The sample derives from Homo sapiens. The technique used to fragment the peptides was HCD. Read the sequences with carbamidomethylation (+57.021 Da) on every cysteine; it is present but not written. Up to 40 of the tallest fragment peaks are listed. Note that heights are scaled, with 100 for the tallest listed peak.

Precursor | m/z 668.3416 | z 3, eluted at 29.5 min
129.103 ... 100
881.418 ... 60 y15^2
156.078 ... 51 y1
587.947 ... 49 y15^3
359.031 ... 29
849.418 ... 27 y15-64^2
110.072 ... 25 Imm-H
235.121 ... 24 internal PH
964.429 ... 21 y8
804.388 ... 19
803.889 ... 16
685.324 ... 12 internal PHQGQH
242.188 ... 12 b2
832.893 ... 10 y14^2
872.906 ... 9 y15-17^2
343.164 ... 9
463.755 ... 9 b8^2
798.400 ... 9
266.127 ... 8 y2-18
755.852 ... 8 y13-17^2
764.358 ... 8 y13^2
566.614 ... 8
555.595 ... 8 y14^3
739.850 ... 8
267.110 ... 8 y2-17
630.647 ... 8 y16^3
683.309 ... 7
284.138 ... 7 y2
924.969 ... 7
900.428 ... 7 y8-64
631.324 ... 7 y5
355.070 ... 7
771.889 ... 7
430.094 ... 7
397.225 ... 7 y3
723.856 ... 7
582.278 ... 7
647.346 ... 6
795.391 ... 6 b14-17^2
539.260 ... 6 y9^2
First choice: IKPHQGQHIGEM[Oxidation]SFLQH
Est. probability: 0.99
Chemical formula: C88H135N27O25S | Explained intensity: 61% | Bonds covered: 10 of 16 | From protein: Vascular endothelial growth factor A, long form (VEGFA, P15692) | Position in protein: 289-305